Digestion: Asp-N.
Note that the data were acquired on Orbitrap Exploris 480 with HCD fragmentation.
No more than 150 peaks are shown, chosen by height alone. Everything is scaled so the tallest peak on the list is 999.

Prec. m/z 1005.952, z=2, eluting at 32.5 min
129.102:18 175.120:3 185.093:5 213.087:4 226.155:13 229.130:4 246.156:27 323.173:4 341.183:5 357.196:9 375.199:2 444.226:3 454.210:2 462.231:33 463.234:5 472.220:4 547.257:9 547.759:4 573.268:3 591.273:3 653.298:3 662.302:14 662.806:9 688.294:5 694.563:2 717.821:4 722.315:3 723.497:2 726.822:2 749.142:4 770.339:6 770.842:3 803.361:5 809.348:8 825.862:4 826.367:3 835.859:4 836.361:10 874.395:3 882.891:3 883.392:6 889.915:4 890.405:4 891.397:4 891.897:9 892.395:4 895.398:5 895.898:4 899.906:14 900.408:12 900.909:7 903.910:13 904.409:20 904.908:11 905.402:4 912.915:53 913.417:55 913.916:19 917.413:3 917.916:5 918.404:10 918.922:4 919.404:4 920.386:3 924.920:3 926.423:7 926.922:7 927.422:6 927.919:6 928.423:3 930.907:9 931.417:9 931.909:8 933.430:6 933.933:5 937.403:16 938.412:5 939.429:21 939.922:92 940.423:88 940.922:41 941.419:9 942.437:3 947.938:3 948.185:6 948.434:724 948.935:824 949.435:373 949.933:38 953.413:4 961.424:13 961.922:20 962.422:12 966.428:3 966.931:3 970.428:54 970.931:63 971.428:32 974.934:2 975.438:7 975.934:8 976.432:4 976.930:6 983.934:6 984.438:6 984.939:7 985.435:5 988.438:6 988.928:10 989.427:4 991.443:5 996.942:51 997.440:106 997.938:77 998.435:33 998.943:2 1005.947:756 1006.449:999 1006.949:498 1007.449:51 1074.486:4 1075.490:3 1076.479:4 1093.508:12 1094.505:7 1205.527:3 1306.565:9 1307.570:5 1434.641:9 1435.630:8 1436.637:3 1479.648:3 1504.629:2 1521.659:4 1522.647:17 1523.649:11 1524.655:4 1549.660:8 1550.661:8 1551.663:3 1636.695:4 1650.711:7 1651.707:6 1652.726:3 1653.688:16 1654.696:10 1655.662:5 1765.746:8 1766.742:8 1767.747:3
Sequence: DPKMSETERQSMESERA - 99%
Mods: none
Elemental formula: C78H131N25O33S2
Monoisotopic mass: 2009.8783 Da
Intensity explained: 89%
Bond coverage: 15 of 16
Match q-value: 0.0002
Precursor neutral mass: 2009.889 Da
Ion assignments: 185.093 [a2] | 213.087 [b2] | 226.155 [internal-PK] | 229.130 [y2-NH3] | 246.156 [y2] | 323.173 [b3-H2O] | 341.183 [b3] | 357.196 [internal-PKM] | 375.199 [y3] | 444.226 [y4-H2O] | 454.210 [b4-H2O] | 462.231 [y4] | 463.234 [y4 13C] | 472.220 [b4] | 547.257 [y9++] | 547.759 [y9++ 13C] | 573.268 [y5-H2O] | 591.273 [y5] | 653.298 [y11-H2O++] | 662.302 [y11++] | 662.806 [y11++ 13C] | 688.294 [b6] | 717.821 [y12-H2O++] | 722.315 [y6] | 726.822 [y12++] | 770.339 [y13++] | 770.842 [y13++ 13C] | 809.348 [y7] | 835.859 [y14++] | 891.397 [y15-NH3++] | 891.897 [y15-NH3++ 13C] | 892.395 [y15-NH3++ 13C2] | 899.906 [y15++] | 900.408 [y15++ 13C] | 900.909 [y15++ 13C2] | 920.386 [y8-NH3] | 937.403 [y8] | 938.412 [y8 13C] | 939.429 [y16-H2O++] | 939.922 [y16-NH3++] | 940.423 [y16-NH3++ 13C] | 940.922 [y16-NH3++ 13C2] | 941.419 [y16-NH3++ 13C3] | 948.434 [y16++] | 948.935 [y16++ 13C] | 949.435 [y16++ 13C2] | 949.933 [y16++ 13C3] | 961.424 [b16++] | 961.922 [b16++ 13C] | 962.422 [b16++ 13C2] | 996.942 [p-H2O++] | 997.440 [p-NH3++] | 997.938 [p-NH3++ 13C] | 998.435 [p-NH3++ 13C2] | 998.943 [p-NH3++ 13C3] | 1005.947 [p++] | 1006.449 [p++ 13C] | 1006.949 [p++ 13C2] | 1007.449 [p++ 13C3] | 1074.486 [b9] | 1075.490 [b9 13C] | 1076.479 [y9-NH3] | 1093.508 [y9] | 1094.505 [y9 13C] | 1205.527 [y10-NH3] | 1306.565 [y11-NH3] | 1307.570 [y11-NH3 13C] | 1434.641 [y12-H2O] | 1521.659 [y13-H2O] | 1522.647 [y13-NH3] | 1523.649 [y13-NH3 13C] | 1524.655 [y13-NH3 13C2] | 1549.660 [b13] | 1550.661 [b13 13C] | 1551.663 [b13 13C2] | 1636.695 [b14] | 1653.688 [y14-NH3] | 1654.696 [y14-NH3 13C] | 1765.746 [b15] | 1766.742 [b15 13C] | 1767.747 [b15 13C2]